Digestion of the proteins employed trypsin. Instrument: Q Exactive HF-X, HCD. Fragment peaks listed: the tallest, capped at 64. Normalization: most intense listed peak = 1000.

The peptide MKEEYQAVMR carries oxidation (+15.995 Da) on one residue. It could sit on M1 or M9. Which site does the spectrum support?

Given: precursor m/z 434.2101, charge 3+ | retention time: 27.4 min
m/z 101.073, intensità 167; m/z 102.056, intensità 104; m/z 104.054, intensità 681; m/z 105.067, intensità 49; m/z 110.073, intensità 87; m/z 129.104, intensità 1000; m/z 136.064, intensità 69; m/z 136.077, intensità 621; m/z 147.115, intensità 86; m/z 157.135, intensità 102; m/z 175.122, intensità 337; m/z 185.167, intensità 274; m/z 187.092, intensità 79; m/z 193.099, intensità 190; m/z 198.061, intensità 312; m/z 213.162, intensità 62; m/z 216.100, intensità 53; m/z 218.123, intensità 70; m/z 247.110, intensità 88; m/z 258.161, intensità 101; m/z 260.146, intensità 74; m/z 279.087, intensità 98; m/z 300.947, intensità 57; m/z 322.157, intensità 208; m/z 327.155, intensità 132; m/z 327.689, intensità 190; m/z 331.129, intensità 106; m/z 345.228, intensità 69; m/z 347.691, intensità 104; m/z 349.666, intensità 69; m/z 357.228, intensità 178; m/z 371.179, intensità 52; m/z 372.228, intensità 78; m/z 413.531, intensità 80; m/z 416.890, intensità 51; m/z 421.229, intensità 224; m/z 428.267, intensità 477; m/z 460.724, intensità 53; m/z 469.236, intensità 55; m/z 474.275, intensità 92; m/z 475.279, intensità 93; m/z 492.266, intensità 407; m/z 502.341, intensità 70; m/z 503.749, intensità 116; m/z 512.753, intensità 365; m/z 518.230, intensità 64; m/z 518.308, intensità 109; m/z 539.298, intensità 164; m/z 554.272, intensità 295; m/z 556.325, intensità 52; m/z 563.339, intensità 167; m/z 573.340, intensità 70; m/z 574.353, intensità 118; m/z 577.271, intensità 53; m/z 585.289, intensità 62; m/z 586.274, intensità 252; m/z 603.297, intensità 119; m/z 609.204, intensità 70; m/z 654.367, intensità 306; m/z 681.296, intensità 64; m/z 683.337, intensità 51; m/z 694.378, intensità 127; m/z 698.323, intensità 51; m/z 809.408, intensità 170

A modification at M9 accounts for y2 at 322.157, y3 at 421.229 and y4 at 492.266, whereas one at M1 does not. The site is M9, that is, MKEEYQAVM(ox)R.

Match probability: 99%
Fragment annotation:
ion	m/z
Imm-M	104.054
Imm-Y	136.077
y4-CH4SO	428.267
y4	492.266
y1	175.122
y3	421.229
y2	322.157
y3-CH4SO	357.228
Imm-Q	101.073
y5-NH3	603.297
Imm-E	102.056
y2-CH4SO	258.161
b2	260.146
b5	681.296
b4	518.230
y9(2+)	585.289
b3-H2O	371.179
y5-CH4SO	556.325